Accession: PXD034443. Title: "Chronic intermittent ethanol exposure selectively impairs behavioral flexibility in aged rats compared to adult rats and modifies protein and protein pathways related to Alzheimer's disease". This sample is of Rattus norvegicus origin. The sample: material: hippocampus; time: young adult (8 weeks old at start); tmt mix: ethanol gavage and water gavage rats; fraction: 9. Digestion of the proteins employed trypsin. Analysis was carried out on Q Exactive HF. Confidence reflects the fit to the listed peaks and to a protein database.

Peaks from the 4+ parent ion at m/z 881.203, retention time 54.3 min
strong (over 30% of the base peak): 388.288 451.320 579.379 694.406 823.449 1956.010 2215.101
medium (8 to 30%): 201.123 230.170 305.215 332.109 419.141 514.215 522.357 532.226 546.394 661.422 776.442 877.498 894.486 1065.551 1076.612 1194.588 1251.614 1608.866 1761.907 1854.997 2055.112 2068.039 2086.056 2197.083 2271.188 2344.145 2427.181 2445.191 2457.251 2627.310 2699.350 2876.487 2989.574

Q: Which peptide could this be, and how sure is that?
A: LSTDDLK[TMTpro]TEEEGK[TMTpro]TDGEGNAEDGAK[TMTpro] [high]

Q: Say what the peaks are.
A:
  451.320 y1
  522.357 y2
  579.379 y3
  694.406 y4
  823.449 y5
  894.486 y6
  1065.551 y8
  1194.588 y9
  1251.614 y10
  2086.056 y15
  2215.101 y16
  2344.145 y17
  2445.191 y18
  201.123 b2
  532.226 b5
  2055.112 b13
  2271.188 b15
  2457.251 b17
  2699.350 b20
  2068.039 y15-18
  2197.083 y16-18
  2427.181 y18-18
  514.215 b5-18
  332.109 internal TDD
  419.141 internal STDD
  546.394 internal LK[TMTpro]
  661.422 internal DLK[TMTpro]
  776.442 internal DDLK[TMTpro]
  305.215 intact tag